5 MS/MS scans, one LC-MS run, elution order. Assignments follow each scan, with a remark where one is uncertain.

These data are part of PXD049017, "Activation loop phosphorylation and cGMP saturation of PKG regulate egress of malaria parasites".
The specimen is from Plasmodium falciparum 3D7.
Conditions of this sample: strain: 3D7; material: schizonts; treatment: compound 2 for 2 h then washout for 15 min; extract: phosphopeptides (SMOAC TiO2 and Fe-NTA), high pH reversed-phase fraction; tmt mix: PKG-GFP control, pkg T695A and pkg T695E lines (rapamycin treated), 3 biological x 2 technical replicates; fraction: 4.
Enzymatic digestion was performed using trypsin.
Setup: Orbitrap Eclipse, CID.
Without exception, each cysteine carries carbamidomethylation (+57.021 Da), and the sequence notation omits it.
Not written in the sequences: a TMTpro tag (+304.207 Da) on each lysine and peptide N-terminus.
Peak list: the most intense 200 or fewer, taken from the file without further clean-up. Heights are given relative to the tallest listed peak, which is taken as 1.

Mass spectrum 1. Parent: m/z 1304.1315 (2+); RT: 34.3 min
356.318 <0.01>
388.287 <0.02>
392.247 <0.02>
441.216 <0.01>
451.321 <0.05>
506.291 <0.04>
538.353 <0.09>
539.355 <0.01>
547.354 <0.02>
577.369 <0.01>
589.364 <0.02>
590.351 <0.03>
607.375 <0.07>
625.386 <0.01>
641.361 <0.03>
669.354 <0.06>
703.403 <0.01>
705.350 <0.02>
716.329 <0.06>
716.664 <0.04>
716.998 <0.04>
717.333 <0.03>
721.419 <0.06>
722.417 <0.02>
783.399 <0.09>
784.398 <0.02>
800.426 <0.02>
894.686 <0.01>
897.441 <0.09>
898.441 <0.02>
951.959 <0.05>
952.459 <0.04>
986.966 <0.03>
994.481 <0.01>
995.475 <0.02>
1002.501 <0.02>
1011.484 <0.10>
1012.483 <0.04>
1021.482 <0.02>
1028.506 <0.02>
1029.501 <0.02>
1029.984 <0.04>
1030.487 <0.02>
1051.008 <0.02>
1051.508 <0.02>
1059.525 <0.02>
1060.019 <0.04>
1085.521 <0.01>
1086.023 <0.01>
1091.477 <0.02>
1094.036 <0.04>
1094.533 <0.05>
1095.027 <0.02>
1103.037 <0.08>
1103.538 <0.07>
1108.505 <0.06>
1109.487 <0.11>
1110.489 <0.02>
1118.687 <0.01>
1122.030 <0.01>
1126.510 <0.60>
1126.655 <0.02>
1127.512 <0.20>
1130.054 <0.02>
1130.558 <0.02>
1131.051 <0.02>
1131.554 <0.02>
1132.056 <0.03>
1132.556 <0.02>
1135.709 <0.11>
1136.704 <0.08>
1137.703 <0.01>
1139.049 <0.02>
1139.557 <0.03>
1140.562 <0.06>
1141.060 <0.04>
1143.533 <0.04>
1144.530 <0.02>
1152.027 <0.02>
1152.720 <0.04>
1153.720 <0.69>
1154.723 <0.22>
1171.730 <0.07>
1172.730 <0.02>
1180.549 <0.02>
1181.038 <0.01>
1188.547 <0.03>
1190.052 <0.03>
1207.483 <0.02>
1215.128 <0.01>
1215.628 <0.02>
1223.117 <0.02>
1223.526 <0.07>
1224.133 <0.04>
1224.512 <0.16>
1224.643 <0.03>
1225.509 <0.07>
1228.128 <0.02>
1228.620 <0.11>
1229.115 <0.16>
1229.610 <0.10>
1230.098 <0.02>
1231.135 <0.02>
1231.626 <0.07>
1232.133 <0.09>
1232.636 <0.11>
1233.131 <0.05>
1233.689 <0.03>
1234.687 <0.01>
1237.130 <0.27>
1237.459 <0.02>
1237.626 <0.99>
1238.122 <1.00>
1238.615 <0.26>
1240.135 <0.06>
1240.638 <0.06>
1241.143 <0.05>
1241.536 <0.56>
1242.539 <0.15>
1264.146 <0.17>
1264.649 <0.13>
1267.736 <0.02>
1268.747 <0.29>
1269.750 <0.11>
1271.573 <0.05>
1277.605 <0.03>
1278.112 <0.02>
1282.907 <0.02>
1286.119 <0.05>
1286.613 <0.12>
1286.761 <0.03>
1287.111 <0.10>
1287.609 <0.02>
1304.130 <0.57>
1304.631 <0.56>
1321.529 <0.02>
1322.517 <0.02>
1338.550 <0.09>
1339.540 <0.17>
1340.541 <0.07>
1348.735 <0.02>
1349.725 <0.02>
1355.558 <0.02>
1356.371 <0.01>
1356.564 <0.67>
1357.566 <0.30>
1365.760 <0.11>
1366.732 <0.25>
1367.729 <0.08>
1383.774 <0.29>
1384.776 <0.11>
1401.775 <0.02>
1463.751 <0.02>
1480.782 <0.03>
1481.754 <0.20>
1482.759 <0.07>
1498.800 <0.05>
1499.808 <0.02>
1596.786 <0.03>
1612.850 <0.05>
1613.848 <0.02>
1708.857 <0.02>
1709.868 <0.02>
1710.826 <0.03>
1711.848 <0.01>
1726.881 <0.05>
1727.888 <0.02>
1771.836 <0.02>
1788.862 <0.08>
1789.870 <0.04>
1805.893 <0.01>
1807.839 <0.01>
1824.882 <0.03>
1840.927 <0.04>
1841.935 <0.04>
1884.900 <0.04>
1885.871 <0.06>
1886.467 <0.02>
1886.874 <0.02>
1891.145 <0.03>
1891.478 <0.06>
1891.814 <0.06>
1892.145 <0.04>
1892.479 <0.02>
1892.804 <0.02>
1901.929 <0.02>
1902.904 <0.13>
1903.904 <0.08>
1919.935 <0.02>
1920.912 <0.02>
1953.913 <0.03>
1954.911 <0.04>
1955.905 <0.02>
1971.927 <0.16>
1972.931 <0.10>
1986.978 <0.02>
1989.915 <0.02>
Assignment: SNYNNNDDDKNS[Phospho]SK
Confidence in the match: 85%
Competing matches: SNYNNNDDDKNSS[Phospho]K (confidence 10%)
Localization is not certain.
Molecular formula: C86[13C]21H171N24[15N]6O42P
Error: +2.0 ppm
Fragment ions (first sequence):
mz,ion
451.321,y1
538.353,y2
705.350,y3
1366.732,y6
1481.754,y7
1596.786,y8
1710.826,y9
1824.882,y10
1108.505,y13++
392.247,b1
506.291,b2
669.354,b3
783.399,b4
897.441,b5
1011.484,b6
1126.510,b7
1241.536,b8
1356.564,b9
1788.862,b10
1902.904,b11
951.959,b11++
607.375,y3-H3PO4
721.419,y4-H3PO4
1153.720,y5-H3PO4
1233.689,y5-H2O
1268.747,y6-H3PO4
1383.774,y7-H3PO4
1463.751,y7-H2O
1498.800,y8-H3PO4
1612.850,y9-H3PO4
1726.881,y10-H3PO4
1807.839,y10-NH3
1840.927,y11-H3PO4
1920.912,y11-H2O
1002.501,y12-H3PO4++
1059.525,y13-H3PO4++
1109.487,b7-NH3
1223.526,b8-H2O
1224.512,b8-NH3
1338.550,b9-H2O
1339.540,b9-NH3
1771.836,b10-NH3
1884.900,b11-H2O
1885.871,b11-NH3
1971.927,b12-H3PO4
1029.984,b13-H3PO4++
641.361,a3
1304.130,parent++
547.354,internal KN
539.355,y2 isotope
722.417,y4-H3PO4 isotope
784.398,b4 isotope
898.441,b5 isotope
952.459,b11++ isotope
1012.483,b6 isotope
1030.487,b13-H3PO4++ isotope
1060.019,y13-H3PO4++ isotope
1110.489,b7-NH3 isotope
1127.512,b7 isotope
1154.723,y5-H3PO4 isotope
1225.509,b8-NH3 isotope
1234.687,y5-H2O isotope
1242.539,b8 isotope
1269.750,y6-H3PO4 isotope
1304.631,parent++ isotope
1340.541,b9-NH3 isotope
1357.566,b9 isotope
1367.729,y6 isotope
1384.776,y7-H3PO4 isotope
1482.759,y7 isotope
1499.808,y8-H3PO4 isotope
1613.848,y9-H3PO4 isotope
1727.888,y10-H3PO4 isotope
1789.870,b10 isotope
1841.935,y11-H3PO4 isotope
1886.874,b11-NH3 isotope
1903.904,b11 isotope
1972.931,b12-H3PO4 isotope

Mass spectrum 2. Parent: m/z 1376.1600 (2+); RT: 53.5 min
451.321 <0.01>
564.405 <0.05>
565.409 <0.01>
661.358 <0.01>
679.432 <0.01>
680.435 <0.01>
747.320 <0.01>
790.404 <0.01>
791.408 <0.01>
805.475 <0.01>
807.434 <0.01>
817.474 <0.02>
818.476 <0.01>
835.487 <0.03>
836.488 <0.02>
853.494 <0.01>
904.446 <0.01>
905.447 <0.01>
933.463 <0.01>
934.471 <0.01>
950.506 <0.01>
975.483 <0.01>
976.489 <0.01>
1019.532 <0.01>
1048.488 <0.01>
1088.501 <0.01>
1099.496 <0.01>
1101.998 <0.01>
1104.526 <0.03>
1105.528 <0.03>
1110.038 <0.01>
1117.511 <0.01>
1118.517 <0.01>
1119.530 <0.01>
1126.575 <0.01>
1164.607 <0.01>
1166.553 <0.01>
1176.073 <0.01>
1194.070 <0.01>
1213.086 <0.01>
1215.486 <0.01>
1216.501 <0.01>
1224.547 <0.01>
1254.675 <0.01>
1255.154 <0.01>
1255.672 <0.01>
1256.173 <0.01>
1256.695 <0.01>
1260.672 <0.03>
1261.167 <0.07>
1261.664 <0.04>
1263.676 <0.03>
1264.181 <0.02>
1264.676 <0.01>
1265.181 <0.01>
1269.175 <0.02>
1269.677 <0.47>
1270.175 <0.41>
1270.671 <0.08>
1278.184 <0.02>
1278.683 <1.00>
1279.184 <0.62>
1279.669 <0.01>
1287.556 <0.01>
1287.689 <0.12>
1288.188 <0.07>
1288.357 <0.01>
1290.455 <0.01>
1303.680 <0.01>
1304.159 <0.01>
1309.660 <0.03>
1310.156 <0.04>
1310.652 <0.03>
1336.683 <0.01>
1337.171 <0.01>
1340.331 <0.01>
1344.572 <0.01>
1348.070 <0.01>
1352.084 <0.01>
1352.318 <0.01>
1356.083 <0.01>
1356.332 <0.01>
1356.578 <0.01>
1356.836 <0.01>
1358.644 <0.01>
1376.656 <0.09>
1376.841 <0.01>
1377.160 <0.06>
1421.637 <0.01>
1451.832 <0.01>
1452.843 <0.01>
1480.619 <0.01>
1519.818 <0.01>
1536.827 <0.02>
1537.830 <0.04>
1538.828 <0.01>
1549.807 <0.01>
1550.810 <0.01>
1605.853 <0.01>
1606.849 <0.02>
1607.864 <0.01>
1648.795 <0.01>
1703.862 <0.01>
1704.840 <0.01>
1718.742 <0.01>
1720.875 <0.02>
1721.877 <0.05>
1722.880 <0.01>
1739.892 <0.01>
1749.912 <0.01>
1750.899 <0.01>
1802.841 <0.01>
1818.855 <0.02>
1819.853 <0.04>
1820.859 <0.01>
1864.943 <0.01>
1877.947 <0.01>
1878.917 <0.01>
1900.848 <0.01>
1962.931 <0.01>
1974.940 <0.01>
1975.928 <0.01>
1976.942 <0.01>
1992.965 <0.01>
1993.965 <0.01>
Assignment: NQNENAEKS[Phospho]DSS[Phospho]DLK
Confidence in the match: 55%
Competing matches: NQNENAEKS[Phospho]DS[Phospho]SDLK (confidence 35%)
Localization is not certain.
Fragment ions (first sequence):
mz,ion
451.321,y1
564.405,y2
679.432,y3
933.463,y5
1048.488,y6
1215.486,y7
661.358,b3
790.404,b4
904.446,b5
975.483,b6
1104.526,b7
1536.827,b8
1818.855,b10
835.487,y5-H3PO4
950.506,y6-H3PO4
1117.511,y7-H3PO4
1549.807,y8-H3PO4
1992.965,y12-H3PO4
1605.853,b9-H3PO4
1720.875,b10-H3PO4
565.409,y2 isotope
680.435,y3 isotope
791.408,b4 isotope
836.488,y5-H3PO4 isotope
905.447,b5 isotope
934.471,y5 isotope
976.489,b6 isotope
1105.528,b7 isotope
1118.517,y7-H3PO4 isotope
1119.530,y7-H3PO4 2nd isotope
1537.830,b8 isotope
1538.828,b8 2nd isotope
1606.849,b9-H3PO4 isotope
1607.864,b9-H3PO4 2nd isotope
1819.853,b10 isotope
1820.859,b10 2nd isotope
1993.965,y12-H3PO4 isotope

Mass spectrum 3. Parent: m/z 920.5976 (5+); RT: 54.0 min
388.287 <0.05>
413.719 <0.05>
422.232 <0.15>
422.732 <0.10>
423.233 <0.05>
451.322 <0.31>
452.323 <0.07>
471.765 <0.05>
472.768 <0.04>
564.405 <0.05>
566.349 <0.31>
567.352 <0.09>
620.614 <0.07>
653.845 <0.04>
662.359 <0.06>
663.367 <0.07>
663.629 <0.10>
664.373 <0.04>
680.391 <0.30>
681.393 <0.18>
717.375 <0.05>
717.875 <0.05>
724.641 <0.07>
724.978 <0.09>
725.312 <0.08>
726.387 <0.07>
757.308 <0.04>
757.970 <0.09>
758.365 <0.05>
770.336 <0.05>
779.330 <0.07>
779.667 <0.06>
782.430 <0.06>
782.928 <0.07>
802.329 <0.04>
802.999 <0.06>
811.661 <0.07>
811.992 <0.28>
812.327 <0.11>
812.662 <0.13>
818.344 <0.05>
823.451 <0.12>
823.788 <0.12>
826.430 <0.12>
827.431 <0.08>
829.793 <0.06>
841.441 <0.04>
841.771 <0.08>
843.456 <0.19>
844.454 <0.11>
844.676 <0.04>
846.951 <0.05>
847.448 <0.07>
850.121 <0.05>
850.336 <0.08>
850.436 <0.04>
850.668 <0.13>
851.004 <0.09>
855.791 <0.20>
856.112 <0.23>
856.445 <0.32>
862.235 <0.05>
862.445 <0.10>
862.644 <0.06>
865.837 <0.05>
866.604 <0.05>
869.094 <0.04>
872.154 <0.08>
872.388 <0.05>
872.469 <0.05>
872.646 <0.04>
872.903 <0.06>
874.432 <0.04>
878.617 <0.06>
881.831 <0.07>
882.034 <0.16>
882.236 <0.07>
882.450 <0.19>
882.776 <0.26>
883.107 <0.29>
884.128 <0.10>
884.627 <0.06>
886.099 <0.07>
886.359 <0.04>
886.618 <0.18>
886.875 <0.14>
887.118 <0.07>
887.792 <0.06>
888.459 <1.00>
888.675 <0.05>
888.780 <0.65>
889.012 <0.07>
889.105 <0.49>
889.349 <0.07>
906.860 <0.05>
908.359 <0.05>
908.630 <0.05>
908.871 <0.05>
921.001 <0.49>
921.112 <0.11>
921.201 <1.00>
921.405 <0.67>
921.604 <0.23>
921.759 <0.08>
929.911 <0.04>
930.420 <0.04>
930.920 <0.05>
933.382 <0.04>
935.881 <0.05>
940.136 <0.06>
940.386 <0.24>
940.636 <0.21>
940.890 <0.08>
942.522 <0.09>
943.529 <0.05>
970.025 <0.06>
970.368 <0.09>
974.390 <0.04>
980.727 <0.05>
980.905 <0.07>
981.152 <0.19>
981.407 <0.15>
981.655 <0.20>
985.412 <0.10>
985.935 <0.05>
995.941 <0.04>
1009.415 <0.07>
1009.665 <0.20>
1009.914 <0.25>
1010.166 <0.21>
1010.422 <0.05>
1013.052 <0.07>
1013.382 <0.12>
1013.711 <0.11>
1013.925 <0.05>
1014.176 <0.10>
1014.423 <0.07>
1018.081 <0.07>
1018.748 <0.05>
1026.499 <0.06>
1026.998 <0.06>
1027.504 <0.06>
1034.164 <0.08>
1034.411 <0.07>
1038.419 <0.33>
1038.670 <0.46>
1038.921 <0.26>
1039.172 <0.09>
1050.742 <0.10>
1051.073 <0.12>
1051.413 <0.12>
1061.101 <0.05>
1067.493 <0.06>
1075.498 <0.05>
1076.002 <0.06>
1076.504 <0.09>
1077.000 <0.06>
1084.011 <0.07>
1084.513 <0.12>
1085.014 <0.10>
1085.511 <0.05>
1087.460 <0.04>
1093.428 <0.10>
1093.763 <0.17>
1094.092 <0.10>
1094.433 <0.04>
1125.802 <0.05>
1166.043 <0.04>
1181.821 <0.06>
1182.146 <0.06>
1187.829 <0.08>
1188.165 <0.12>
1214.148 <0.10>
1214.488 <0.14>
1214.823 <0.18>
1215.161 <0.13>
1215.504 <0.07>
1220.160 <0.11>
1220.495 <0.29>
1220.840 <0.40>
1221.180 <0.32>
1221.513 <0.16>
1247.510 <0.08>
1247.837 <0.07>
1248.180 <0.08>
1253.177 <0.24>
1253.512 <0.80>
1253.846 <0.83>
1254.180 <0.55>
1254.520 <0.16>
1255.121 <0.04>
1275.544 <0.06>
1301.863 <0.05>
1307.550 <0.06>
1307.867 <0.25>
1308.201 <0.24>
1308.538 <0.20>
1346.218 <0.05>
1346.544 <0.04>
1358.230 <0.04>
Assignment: TNNQHRSENENDDES[Phospho]DYDDDEELQGHSVVYNDK
Confidence in the match: 55%
Competing matches: T[Phospho]NNQHRSENENDDESDYDDDEELQGHSVVYNDK (confidence 15%); TNNQHRS[Phospho]ENENDDESDYDDDEELQGHSVVYNDK (confidence 15%)
Localization is not certain.
Fragment ions (first sequence):
mz,ion
451.322,y1
566.349,y2
680.391,y3
843.456,y4
422.232,y4++
942.522,y5
471.765,y5++
782.430,y11++
846.951,y12++
1026.499,y15++
1084.011,y16++
929.911,b13++
757.308,b16+++
811.661,b17+++
663.367,y3-NH3
826.430,y4-NH3
413.719,y4-NH3++
717.375,y10-NH3++
1075.498,y16-NH3++
882.450,b5-NH3
985.935,b14-NH3++
422.732,y4++ isotope
423.233,y4++ 2nd isotope
452.323,y1 isotope
567.352,y2 isotope
664.373,y3-NH3 isotope
681.393,y3 isotope
717.875,y10-NH3++ isotope
782.928,y11++ isotope
827.431,y4-NH3 isotope
844.454,y4 isotope
847.448,y12++ isotope
930.420,b13++ isotope
930.920,b13++ 2nd isotope
943.529,y5 isotope
1026.998,y15++ isotope
1027.504,y15++ 2nd isotope
1076.002,y16-NH3++ isotope
1076.504,y16-NH3++ 2nd isotope
1077.000,y16-NH3++ 3rd isotope
1084.513,y16++ isotope
1085.014,y16++ 2nd isotope
1085.511,y16++ 3rd isotope

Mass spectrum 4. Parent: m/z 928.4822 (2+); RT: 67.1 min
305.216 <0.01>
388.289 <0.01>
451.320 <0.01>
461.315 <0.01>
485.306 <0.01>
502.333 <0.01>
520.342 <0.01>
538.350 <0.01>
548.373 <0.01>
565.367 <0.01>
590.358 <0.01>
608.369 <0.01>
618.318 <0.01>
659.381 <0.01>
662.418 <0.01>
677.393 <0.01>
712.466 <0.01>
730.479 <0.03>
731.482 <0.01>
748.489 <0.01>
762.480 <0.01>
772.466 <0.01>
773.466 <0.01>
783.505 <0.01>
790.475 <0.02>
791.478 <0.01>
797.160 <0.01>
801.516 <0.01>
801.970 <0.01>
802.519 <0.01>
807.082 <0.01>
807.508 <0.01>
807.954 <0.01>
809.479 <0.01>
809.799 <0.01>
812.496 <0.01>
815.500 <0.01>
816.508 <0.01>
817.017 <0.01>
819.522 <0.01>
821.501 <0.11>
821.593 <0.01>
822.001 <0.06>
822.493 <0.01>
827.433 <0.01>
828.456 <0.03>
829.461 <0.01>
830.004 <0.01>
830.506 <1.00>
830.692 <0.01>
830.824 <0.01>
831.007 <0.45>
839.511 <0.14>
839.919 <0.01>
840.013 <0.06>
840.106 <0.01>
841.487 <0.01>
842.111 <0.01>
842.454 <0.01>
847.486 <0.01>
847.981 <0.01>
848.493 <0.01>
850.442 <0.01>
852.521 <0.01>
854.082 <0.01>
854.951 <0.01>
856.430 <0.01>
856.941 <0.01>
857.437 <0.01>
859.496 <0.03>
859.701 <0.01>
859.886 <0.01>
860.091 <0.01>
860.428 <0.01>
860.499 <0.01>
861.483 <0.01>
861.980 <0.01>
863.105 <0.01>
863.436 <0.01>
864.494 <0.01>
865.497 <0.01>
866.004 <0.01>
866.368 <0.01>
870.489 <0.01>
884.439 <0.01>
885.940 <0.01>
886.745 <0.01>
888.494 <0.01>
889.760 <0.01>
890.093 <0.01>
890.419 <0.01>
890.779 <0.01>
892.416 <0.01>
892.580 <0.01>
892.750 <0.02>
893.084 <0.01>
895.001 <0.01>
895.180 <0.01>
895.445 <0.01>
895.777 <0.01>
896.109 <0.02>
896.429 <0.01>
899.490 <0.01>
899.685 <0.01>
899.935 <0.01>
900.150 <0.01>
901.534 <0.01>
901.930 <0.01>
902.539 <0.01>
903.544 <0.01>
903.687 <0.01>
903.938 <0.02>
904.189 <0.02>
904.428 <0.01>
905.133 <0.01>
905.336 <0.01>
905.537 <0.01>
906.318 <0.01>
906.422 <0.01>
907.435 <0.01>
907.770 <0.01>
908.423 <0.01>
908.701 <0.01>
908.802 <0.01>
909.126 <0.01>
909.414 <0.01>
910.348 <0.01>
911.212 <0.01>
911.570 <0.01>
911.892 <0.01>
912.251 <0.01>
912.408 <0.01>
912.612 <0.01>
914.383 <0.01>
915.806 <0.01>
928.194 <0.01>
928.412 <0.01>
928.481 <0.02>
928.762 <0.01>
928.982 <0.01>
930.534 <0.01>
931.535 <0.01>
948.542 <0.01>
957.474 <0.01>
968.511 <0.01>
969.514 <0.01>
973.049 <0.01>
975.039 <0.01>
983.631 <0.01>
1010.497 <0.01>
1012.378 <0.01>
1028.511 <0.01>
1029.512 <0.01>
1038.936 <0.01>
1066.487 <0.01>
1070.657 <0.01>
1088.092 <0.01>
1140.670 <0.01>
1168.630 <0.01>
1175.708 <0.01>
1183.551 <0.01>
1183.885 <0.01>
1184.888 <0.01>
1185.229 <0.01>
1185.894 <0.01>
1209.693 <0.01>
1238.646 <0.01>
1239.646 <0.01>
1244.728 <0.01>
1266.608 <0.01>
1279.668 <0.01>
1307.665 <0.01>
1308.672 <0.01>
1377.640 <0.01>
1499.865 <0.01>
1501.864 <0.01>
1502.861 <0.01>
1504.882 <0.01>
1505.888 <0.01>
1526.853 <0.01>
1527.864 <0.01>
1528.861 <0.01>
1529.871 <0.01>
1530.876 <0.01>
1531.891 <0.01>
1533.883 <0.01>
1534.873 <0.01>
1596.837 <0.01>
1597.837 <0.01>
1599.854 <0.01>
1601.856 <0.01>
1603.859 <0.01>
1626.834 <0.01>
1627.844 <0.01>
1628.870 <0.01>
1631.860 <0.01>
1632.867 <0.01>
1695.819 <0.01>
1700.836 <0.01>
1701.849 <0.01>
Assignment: RESLS[Phospho]APIS[Phospho]K
Confidence in the match: 85%
Molecular formula: C62[13C]14H134N16[15N]4O28P2
Error: -0.2 ppm
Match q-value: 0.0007
Fragment ions:
mz,ion
451.320,y1
618.318,y2
828.456,y4
899.490,y5
1066.487,y6
1266.608,y8
461.315,b1
590.358,b2
677.393,b3
790.475,b4
957.474,b5
1028.511,b6
1238.646,b8
520.342,y2-H3PO4
730.479,y4-H3PO4
801.516,y5-H3PO4
968.511,y6-H3PO4
1168.630,y8-H3PO4
1377.640,y9-H2O
659.381,b3-H2O
772.466,b4-H2O
859.496,b5-H3PO4
930.534,b6-H3PO4
1010.497,b6-H2O
1140.670,b8-H3PO4
1307.665,b9-H3PO4
762.480,a4
928.481,parent++
305.216,tag ion
731.482,y4-H3PO4 isotope
773.466,b4-H2O isotope
791.478,b4 isotope
802.519,y5-H3PO4 isotope
829.461,y4 isotope
928.982,parent++ isotope
931.535,b6-H3PO4 isotope
969.514,y6-H3PO4 isotope
1029.512,b6 isotope
1239.646,b8 isotope
1308.672,b9-H3PO4 isotope

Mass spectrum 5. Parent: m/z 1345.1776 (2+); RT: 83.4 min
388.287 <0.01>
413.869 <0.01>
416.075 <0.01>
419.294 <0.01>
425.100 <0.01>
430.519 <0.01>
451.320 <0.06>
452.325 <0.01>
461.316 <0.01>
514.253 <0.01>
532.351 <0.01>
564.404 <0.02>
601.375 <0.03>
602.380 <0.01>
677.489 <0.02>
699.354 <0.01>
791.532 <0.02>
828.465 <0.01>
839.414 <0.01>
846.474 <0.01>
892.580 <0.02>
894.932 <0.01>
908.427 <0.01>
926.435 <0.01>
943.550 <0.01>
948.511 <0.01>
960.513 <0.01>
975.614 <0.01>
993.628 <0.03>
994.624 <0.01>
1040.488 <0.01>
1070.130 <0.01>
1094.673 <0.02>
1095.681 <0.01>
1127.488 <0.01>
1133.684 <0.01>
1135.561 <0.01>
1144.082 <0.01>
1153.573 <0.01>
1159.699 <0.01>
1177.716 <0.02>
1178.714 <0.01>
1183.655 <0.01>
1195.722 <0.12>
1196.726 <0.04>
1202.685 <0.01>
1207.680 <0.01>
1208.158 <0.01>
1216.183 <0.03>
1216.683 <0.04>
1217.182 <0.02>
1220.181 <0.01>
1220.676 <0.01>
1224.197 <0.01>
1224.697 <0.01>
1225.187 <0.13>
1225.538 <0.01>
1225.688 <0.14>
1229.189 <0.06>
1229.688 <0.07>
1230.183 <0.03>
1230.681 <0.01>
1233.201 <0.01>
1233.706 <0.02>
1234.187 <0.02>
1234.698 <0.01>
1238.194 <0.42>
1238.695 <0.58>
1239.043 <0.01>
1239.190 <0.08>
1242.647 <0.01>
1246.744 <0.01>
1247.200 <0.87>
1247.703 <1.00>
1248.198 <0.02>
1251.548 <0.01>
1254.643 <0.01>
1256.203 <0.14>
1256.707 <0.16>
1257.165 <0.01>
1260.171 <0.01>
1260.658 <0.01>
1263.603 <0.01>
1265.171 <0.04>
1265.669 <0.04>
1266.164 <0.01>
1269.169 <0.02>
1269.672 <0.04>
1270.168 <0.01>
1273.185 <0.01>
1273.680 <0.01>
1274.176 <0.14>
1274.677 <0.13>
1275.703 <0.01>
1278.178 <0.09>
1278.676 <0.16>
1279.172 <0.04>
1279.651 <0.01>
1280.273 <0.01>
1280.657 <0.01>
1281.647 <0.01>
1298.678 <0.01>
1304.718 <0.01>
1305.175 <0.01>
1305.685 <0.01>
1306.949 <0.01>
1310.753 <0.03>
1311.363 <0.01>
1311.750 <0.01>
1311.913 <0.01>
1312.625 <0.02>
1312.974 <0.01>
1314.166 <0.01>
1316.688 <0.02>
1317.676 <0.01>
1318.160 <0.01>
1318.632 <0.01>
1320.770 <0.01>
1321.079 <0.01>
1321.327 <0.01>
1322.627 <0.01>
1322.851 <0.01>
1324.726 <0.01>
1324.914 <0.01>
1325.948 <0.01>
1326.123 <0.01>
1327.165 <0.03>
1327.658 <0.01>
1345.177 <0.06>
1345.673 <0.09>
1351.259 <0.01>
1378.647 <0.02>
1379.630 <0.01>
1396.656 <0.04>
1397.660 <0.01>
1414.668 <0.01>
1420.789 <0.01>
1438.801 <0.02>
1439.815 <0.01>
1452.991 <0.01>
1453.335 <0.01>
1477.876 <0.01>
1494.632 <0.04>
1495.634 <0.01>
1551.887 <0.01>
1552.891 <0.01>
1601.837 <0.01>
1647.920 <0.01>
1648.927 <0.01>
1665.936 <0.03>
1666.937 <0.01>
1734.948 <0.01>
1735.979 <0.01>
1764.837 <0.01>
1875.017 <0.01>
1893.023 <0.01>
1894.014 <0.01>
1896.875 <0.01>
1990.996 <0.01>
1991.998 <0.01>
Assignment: RAS[Phospho]GTS[Phospho]NLQDTTTTNLIK
Confidence in the match: 85%
Competing matches: RAS[Phospho]GT[Phospho]SNLQDTTTTNLIK (confidence 15%)
Localization is not certain.
Molecular formula: C94[13C]14H189N27[15N]4O43P2
Error: +0.9 ppm
Fragment ions (first sequence):
mz,ion
451.320,y1
564.404,y2
677.489,y3
791.532,y4
892.580,y5
993.628,y6
1094.673,y7
1195.722,y8
1310.753,y9
1438.801,y10
1551.887,y11
1665.936,y12
1990.996,y15
461.316,b1
532.351,b2
699.354,b3
1251.548,b8
1494.632,b10
975.614,y6-H2O
1177.716,y8-H2O
1420.789,y10-H2O
1647.920,y12-H2O
1734.948,y13-H3PO4
1893.023,y15-H3PO4
601.375,b3-H3PO4
839.414,b5-H2O
926.435,b6-H3PO4
1040.488,b7-H3PO4
1153.573,b8-H3PO4
1396.656,b10-H3PO4
1345.177,parent++
452.325,y1 isotope
602.380,b3-H3PO4 isotope
994.624,y6 isotope
1095.681,y7 isotope
1178.714,y8-H2O isotope
1196.726,y8 isotope
1311.750,y9 isotope
1345.673,parent++ isotope
1397.660,b10-H3PO4 isotope
1439.815,y10 isotope
1495.634,b10 isotope
1552.891,y11 isotope
1648.927,y12-H2O isotope
1666.937,y12 isotope
1894.014,y15-H3PO4 isotope
1991.998,y15 isotope